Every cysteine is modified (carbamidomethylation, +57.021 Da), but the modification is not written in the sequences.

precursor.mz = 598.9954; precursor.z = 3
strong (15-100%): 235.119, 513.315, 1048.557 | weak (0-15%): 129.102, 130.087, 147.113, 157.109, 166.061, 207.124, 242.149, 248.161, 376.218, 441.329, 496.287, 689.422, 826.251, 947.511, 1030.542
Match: RKIDPHTEESLIQTK
Certainty: almost certain
Modified residues: none
Chemical formula: C77H131N23O26
Calculated mass: 1793.9636 Da
Intensity explained: 91%
Order not fixed by the main ion series: R1-D4, P5-H6, S10-I12
Peak labels: 129.102 is y1-H2O+, 130.087 is y1-NH3+, 147.113 is y1+, 207.124 is internal-PH-CO, 235.119 is internal-PH, 242.149 is internal-IQ, 248.161 is y2+, 376.218 is y3+, 496.287 is b4-NH3+, 513.315 is b4+, 689.422 is y6+, 947.511 is y8+, 1030.542 is y9-H2O+, 1048.557 is y9+

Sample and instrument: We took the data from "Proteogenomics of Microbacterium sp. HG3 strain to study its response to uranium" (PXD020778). Sample organism: Microbacterium sp. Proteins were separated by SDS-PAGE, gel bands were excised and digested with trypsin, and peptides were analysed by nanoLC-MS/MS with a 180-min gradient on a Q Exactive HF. Sample conditions: strain: HG3. The enzyme used for digestion was trypsin. The instrument used was Q Exactive HF.